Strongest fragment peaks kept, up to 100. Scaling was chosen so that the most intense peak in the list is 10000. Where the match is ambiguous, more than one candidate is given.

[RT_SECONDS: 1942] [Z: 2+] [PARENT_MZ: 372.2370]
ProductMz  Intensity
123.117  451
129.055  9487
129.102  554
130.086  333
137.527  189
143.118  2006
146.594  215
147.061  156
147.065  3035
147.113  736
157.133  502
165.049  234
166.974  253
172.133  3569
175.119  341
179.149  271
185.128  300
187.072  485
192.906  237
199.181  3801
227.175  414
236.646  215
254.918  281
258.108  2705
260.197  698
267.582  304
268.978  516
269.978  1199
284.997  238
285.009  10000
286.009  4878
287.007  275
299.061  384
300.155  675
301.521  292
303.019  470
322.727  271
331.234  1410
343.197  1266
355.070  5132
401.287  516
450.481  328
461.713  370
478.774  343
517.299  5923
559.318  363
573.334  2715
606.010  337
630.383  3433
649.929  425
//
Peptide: ILADAIK [85%] or LLADALK [10%]
Mods: none; Formula: C34H62N8O10; Theoretical neutral mass: 742.4589 Da; Precursor mass error: +0.7 ppm; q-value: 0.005; Observed mass: 742.459 Da
Matched peaks for the leading candidate:
- y1-H2O+, 129.102
- y1-NH3+, 130.086
- y1+, 147.113
- a2+, 199.181
- b2+, 227.175
- int. ADA, 258.108
- y2+, 260.197
- int. LAD, 300.155
- y3+, 331.234
- y5+, 517.299
- y6+, 630.383

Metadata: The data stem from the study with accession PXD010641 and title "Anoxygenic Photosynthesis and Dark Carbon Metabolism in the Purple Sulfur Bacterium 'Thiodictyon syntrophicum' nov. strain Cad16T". Species: Candidatus Thiodictyon syntrophicum str. Cad16. Conditions of this sample: strain: Cad16T; genome: GCA_002813775.1; material: cells from in situ dialysis bag culture; medium: autotrophic Pfennig's medium II; setting: Lake Cadagno chemocline, in situ. Protease: trypsin. Instrument: Q Exactive, HCD.